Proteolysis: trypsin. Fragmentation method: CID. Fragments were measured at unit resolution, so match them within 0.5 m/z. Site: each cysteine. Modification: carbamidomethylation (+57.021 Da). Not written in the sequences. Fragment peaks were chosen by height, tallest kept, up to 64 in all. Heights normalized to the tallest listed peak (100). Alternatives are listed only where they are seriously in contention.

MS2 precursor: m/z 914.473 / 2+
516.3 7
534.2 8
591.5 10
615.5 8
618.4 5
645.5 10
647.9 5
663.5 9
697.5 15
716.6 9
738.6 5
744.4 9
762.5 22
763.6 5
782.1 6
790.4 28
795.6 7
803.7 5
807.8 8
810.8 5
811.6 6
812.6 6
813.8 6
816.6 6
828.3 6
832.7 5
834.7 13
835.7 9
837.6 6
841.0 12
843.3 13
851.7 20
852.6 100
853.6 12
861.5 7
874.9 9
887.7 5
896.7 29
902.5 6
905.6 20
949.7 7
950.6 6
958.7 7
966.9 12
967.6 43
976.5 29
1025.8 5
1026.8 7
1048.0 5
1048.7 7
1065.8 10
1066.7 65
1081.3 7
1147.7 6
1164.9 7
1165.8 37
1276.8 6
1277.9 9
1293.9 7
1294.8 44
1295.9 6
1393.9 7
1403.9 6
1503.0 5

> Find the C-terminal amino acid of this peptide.
Lysine (K)

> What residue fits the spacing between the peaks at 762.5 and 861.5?
A residue mass of 99.1, that of valine (V), matches the observed gap of 99.0.

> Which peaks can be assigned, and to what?
b(5)-H2O (516.3), y(5) (591.5), b(6)-H2O (645.5), b(6) (663.5), y(13)²⁺ (697.5), y(6) (738.6), b(7)-H2O (744.4), b(7) (762.5), b(7)+i (763.6), y(15)²⁺ (790.4), y(7) (795.6), y(16)²⁺ (841.0), y(8) (852.6), y(8)+i (853.6), b(8) (861.5), p-H2O²⁺ (905.6), y(9)-H2O (949.7), b(9)-H2O (958.7), y(9) (967.6), b(9) (976.5), y(10)-H2O (1048.7), y(10) (1066.7), y(11)-H2O (1147.7), y(11) (1165.8), y(12)-H2O (1276.8), y(12) (1294.8), y(12)+i (1295.9), y(13) (1393.9), b(13) (1403.9), b(14) (1503.0)

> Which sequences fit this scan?
FTGEVEVVDGGFR[+10.0083]VNGK[+8.0142] 99%

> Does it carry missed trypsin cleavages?
No.

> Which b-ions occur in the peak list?
b6, b7, b8, b9, b13 and b14.

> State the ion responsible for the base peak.
It is y(8) at m/z 852.6: the last 8 residues (GGFRVNGK), charge 1+.